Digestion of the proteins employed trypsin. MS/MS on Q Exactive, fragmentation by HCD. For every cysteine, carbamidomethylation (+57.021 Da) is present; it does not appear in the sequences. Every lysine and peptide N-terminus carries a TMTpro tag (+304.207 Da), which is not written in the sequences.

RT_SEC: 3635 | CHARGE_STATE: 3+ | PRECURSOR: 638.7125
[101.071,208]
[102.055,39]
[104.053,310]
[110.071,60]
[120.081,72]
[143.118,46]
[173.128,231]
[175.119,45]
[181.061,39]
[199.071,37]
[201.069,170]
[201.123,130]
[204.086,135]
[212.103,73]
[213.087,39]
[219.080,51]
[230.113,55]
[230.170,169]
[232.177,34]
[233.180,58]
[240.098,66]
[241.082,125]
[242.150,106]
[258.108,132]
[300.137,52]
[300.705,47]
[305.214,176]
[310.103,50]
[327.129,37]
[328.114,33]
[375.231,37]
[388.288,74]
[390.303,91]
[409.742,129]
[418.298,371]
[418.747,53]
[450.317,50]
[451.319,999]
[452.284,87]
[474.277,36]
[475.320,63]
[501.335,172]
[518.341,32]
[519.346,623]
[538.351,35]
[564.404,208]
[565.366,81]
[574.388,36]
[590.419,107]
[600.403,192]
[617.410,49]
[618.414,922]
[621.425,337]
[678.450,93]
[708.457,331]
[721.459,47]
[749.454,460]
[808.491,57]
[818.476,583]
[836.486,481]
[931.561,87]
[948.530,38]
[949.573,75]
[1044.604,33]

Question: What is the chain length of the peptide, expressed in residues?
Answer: Peptide length = 12 residues.

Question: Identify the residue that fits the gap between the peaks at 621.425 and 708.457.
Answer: gap=87.032; residue=serine (S); residue mass=87.032

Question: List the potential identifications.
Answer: LTVMSLQESGLK
Confidence in the match: almost certain
Could also be: none close

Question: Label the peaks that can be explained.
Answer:
ion	m/z
y1+	451.319
b3+	618.414
b2+	519.346
b5-H2O+	818.476
b5+	836.486
b4+	749.454
b1+	418.298
y3+	621.425
y4+	708.457
M immonium	104.053
internal TV-CO	173.128
Q immonium	101.071
y2+	564.404
b3-H2O+	600.403
cleaved tag	305.214
b2-H2O+	501.335
internal MS-H2O	201.069
internal QE	258.108
internal TV	201.123
a3+	590.419
internal LQ	242.150
a1+	390.303
b6-H2O+	931.561
b6+	949.573
internal QE-H2O	240.098
a5+	808.491
internal QE-CO	230.113
internal MS	219.080
a4+	721.459
E immonium	102.055
y6-NH3+	948.530
y6-H2O++	474.277

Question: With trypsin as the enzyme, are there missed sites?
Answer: No site was missed.